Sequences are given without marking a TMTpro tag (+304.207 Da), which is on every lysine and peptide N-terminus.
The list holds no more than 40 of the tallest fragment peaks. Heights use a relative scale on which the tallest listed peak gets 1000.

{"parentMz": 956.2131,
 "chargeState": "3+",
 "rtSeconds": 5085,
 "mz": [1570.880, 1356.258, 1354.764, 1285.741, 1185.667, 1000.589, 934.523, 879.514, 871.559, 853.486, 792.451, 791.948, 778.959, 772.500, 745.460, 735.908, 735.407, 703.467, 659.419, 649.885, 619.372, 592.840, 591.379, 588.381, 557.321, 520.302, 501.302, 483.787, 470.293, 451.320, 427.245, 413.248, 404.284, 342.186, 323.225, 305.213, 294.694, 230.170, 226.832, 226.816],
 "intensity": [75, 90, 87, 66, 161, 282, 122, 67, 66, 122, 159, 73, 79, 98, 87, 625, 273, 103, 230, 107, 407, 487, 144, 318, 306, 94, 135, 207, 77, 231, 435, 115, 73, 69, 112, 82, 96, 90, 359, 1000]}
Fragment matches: y1+ (451.32) | y2+ (588.38) | y2++ (294.69) | y3+ (659.42) | y4+ (772.50) | y6+ (1000.59) | y8+ (1185.67) | b2+ (520.30) | b3+ (619.37) | b5+ (853.49) | b5++ (427.25) | b6++ (483.79) | b7++ (557.32) | b8++ (592.84) | b10+ (1354.76) | b11++ (735.41) | b12++ (791.95) | a3+ (591.38) | int. PML (342.19) | tag ion (305.21)
Candidate: TNVPHIFAIGDIVGQPMLAHK
Match probability: 99%
Elemental formula: C119[13C]14H214N30[15N]4O33S; Monoisotopic mass: 2865.6184 Da; Order not fixed by the main ion series: T1-N2, P4-H5, I9-G10, G14-Q15, P16-M17

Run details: Digestion protease: trypsin. The instrument used was Orbitrap Fusion Lumos.